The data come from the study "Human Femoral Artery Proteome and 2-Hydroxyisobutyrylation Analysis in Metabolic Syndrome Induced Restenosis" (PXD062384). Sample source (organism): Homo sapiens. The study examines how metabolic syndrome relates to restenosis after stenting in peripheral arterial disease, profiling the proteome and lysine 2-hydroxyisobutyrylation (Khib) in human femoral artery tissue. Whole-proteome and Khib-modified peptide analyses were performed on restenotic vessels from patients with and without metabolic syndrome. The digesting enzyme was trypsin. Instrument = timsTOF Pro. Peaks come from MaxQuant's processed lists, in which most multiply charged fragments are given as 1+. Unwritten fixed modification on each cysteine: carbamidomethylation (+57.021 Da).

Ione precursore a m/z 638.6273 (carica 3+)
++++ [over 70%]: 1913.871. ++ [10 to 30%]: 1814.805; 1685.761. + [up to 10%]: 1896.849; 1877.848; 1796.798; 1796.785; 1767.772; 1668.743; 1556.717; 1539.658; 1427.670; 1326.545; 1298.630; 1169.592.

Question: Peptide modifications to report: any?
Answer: Modifications to report: none.

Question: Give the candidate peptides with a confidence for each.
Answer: VEEEEERCQHLQAEK
Confidence: near certain, 99%
Alternatives: none

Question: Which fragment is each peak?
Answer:
1169.592  y9
1298.630  y10
1427.670  y11
1556.717  y12
1685.761  y13
1814.805  y14
1326.545  b10
1767.772  b14
1668.743  y13-NH3
1796.785  y14-H2O
1913.871  precursor

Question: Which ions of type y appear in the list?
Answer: y9, y10, y11, y12, y13 and y14.

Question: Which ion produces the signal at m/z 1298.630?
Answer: Peak at m/z 1298.630, assigned y10: the last 10 residues (ERCQHLQAEK), charge 1+.